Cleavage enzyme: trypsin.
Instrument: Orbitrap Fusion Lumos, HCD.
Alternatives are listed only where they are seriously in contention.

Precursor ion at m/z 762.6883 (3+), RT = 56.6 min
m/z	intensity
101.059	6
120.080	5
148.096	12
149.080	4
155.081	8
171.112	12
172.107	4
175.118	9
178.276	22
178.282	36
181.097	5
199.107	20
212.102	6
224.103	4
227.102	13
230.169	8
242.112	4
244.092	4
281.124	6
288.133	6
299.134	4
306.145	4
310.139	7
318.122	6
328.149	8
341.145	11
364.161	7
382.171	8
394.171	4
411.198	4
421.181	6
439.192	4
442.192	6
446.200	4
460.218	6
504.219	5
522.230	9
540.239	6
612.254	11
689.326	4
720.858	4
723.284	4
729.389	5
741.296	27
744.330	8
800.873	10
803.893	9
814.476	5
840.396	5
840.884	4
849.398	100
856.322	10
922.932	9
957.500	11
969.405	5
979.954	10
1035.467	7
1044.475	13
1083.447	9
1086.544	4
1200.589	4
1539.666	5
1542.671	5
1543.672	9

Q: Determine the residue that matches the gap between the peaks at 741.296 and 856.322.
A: The residue mass of aspartate (D) is 115.027, which matches the gap of 115.026.

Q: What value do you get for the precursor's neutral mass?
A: 2285.043 Da, calculated as (m/z − 1.00728) × 3.

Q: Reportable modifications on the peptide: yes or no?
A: Yes, record carbamidomethylation on C7, a TMT 6/10/11-plex tag on K8 and carbamidomethylation on C15.

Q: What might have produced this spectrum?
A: TPENFPC[Carbamidomethyl]K[TMT6plex]NLDENYC[Carbamidomethyl]R (prob. 99%)

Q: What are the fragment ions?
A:
175.118 y1
612.254 y4
741.296 y5
856.322 y6
969.405 y7
1083.447 y8
720.858 y9++
800.873 y10++
849.398 y11++
922.932 y12++
979.954 y13++
1044.475 y14++
199.107 b2
328.149 b3
442.192 b4
318.122 y2-NH3
723.284 y5-H2O
840.396 y11-H2O++
840.884 y11-NH3++
1035.467 y14-H2O++
181.097 b2-H2O
310.139 b3-H2O
171.112 a2
227.102 internal PE
244.092 internal EN
341.145 internal PEN
729.389 internal PC[Carbamidomethyl]K[TMT6plex]N
957.500 internal PC[Carbamidomethyl]K[TMT6plex]NLD
120.080 imm F
230.169 intact tag

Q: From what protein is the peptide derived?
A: Plasminogen (Q8WMR1, Canis lupus), residues 213 to 228; the same sequence is also encoded elsewhere (other genes: 1).

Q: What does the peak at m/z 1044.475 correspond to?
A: m/z 1044.475 represents y14++, namely the last 14 residues (ENFPCKNLDENYCR), charge 2+.

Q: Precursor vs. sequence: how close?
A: Theoretical m/z 762.6875; mass error +1.0 ppm.